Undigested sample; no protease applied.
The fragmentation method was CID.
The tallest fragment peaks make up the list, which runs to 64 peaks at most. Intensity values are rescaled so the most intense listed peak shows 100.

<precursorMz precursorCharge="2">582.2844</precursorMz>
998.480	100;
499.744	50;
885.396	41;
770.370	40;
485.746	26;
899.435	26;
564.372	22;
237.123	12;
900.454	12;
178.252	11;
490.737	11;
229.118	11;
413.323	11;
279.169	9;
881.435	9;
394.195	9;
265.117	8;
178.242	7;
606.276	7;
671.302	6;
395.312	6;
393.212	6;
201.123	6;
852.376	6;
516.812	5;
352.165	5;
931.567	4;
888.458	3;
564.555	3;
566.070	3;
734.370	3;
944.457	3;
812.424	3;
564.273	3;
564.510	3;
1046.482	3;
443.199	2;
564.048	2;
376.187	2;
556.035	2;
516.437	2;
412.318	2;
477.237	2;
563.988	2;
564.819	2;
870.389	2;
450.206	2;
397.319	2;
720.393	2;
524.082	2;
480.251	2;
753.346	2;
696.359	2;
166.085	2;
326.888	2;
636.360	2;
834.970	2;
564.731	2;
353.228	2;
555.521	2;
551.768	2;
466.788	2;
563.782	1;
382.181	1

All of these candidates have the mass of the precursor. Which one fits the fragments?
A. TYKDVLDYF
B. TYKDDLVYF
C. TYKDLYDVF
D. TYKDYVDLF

Candidate D.

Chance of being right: 99%
Ion assignments: y(1) at 166.085 | internal DL-CO at 201.123 | internal DL at 229.118 | a(2) at 237.123 | b(2) at 265.117 | y(2) at 279.169 | b(3)-NH3 at 376.187 | b(3) at 393.212 | y(3) at 394.195 | b(7) 2+ at 443.199 | b(8)-H2O 2+ at 490.737 | b(8) 2+ at 499.744 | b(5) at 671.302 | b(6)-NH3 at 753.346 | b(6) at 770.370 | y(7)-H2O at 881.435 | b(7) at 885.396 | b(8) at 998.480